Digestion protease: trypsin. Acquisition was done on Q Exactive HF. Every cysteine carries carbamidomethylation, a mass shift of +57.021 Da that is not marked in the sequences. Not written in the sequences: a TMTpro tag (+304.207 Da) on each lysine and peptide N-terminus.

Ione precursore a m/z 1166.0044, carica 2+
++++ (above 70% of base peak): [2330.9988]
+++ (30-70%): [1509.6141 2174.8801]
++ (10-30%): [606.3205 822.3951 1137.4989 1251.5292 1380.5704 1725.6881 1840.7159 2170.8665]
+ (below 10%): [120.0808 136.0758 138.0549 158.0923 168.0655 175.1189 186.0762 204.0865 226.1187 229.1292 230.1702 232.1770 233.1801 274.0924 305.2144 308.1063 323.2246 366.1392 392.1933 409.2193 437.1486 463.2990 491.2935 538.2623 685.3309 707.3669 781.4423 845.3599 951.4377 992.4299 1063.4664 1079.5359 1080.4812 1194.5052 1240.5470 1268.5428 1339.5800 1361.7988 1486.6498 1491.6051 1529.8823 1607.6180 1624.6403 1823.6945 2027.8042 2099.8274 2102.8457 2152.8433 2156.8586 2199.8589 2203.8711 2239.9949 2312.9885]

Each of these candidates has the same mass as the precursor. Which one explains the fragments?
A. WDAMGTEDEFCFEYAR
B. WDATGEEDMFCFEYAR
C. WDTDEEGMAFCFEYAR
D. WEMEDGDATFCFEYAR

C
Totals of matched b and y ions: 13 for A, 13 for B, 24 for C and 11 for D.

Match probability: 0.99
Fragment assignments: 2330.9988 p, 1509.6141 y12, 1725.6881 y14, 1251.5292 y10, 606.3205 b2, 822.3951 b4, 1137.4989 b7, 1840.7159 y15, 1380.5704 y11, 491.2935 b1, 175.1189 y1, 1339.5800 b9, 1268.5428 b8, 409.2193 y3, 305.2144 tag ion, 463.2990 a1, 1063.4664 y8, 1080.4812 b6, 1624.6403 y13, 845.3599 y6, 992.4299 y7, 951.4377 b5, 685.3309 y5, 1486.6498 b10, 1491.6051 y12-18, 1194.5052 y9, 120.0808 imm F, 136.0758 imm Y, 707.3669 b3, 437.1486 internal CFE, 308.1063 internal FC, 1240.5470 a8, 538.2623 y4, 1823.6945 y15-17, 1607.6180 y13-17, 392.1933 y3-17, 158.0923 y1-17, 229.1292 y2-17